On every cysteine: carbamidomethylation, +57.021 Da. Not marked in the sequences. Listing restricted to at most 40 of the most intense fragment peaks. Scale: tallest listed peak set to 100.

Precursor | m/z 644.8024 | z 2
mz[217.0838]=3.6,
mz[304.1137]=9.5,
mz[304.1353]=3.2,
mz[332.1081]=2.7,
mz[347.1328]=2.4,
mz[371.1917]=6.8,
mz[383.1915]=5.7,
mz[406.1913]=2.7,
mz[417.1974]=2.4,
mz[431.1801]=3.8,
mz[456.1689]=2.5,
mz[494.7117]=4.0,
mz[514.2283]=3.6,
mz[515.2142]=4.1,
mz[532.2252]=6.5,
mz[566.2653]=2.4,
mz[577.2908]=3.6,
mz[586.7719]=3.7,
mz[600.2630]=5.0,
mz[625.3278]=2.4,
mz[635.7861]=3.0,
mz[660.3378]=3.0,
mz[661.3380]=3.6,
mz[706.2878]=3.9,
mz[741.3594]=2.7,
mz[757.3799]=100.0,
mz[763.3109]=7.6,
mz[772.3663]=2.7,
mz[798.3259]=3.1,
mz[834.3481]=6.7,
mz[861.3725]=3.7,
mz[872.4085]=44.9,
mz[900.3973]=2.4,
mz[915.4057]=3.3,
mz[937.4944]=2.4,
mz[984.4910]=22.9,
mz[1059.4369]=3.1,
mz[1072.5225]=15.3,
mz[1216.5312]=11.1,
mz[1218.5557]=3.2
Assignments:
| m/z | ion |
|---|---|
| 660.3378 | y5 |
| 757.3799 | y6 |
| 872.4085 | y7 |
| 1072.5225 | y9 |
| 217.0838 | b2 |
| 304.1137 | b3 |
| 417.1974 | b4 |
| 532.2252 | b5 |
| 431.1801 | int. DSLD |
| 456.1689 | int. DPNE |
Putative IDs:
#1 TDSLDPNELER [confident]
Modifications: none | Elemental formula: C52H85N15O23 | Calculated monoisotopic mass: 1287.5943 Da | Error: -3.1 ppm | Intensity explained: 58% | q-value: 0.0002 | Neutral mass: 1287.590 Da | Stretches of unproven order: T1-D2, N7-R11

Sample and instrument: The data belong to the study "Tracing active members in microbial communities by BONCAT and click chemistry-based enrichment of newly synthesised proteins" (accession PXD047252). The study's record names Saccharomyces cerevisiae and Escherichia coli str. K-12 substr. W3110. Conditions of this sample: extract: newly synthesised protein eluate (amino acid-blocked streptavidin beads). The proteins underwent trypsin digestion. The instrument in this experiment was Bruker Daltonics timsTOF series.